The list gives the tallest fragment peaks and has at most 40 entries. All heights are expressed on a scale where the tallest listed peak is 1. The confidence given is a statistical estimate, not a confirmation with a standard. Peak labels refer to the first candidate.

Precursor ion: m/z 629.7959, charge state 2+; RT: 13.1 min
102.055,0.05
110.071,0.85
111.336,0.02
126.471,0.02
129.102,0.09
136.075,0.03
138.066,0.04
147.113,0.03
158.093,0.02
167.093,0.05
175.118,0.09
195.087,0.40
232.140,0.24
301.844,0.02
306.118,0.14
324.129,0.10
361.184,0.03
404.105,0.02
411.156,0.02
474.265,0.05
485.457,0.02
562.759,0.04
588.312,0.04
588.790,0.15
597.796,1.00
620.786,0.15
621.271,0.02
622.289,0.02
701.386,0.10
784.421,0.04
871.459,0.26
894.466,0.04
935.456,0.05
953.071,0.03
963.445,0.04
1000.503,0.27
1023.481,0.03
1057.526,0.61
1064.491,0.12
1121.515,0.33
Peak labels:
| m/z | ion |
|---|---|
| 175.118 | y1 +R |
| 232.140 | y2 +G |
| 361.184 | y3 +E |
| 474.265 | y4 +L |
| 588.312 | y5 +N |
| 701.386 | y6 +L |
| 935.456 | y8 +SM(ox) |
| 1064.491 | y9 +E |
| 1121.515 | y10 +G |
| 195.087 | b2 +HG |
| 324.129 | b3 +E |
| 411.156 | b4 +S |
| 158.093 | y1-NH3 |
| 871.459 | y8-CH4SO |
| 1000.503 | y9-CH4SO |
| 1057.526 | y10-CH4SO |
| 306.118 | b3-H2O |
| 963.445 | b9-CH4SO |
| 167.093 | a2 |
| 597.796 | parent-CH4SO^2 |
| 620.786 | parent-H2O^2 |
| 621.271 | parent-NH3^2 |
| 102.055 | imm. E |
| 110.071 | imm. H |
Suggested sequence: HGESM(ox)LNLEGR, 99%
PTMs: oxidation on M5
Chemical formula: C50H83N17O19S
Mass error: +0.0 ppm
Matched intensity: 89%
Bond coverage: 10 of 10
Protein match: fructose-2,6-bisphosphate 2-phosphatase (SMACR_08713, A0A8S8ZIY7)
Taxon: Sordaria macrospora

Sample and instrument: The sample analysed here came from Sordaria macrospora. Recorded for this sample: strain: R19027 (wild type); genotype: wild type; genome: PRJNA391581; material: mycelium; time: 7 days; medium: BMM liquid medium; method: trypsin digestion, pH 8. The proteins underwent trypsin digestion.